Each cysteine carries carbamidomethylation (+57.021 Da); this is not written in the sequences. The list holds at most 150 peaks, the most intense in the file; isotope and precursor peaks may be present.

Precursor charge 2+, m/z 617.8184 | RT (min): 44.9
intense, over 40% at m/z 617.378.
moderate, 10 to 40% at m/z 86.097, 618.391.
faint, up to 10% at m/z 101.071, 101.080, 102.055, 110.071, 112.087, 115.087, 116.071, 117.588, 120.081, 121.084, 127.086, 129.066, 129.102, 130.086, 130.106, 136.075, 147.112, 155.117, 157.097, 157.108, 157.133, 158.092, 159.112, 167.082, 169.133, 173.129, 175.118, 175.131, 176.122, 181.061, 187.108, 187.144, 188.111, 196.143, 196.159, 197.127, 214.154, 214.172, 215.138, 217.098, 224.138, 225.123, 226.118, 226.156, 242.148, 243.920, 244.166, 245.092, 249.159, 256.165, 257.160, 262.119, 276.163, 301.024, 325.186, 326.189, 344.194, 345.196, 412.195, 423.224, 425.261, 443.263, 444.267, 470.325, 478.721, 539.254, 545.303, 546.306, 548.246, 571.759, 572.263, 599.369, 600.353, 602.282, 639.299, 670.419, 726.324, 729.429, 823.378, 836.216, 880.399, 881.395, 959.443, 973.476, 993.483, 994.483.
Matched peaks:
mz,ion
86.097,Imm-L/I
101.071,a1
102.055,Imm-E
120.081,Imm-F
121.084,Imm-F 13C
129.102,y1-H2O
130.086,y1-NH3
130.106,y1-H2O 13C
147.112,y1
214.154,a2
224.138,b2-H2O
225.123,b2-NH3
242.148,b2
412.195,y7^2
423.224,y3
639.299,y5
726.324,y6
823.378,y7
880.399,y8
881.395,y8 13C
993.483,y9
994.483,y9 13C
First choice: QIIGPSTDFEK, 99%
Chemical formula: C55H87N13O19 | Monoisotopic mass: 1233.6241 Da | Precursor error: -1.5 ppm | Share of listed intensity explained: 25% | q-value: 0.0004 | Precursor neutral mass: 1233.622 Da

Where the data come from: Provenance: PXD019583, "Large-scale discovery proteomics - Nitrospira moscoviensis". Sample from Nitrospira moscoviensis. Proteins were digested with trypsin. The experiment used Q Exactive as its mass spectrometer.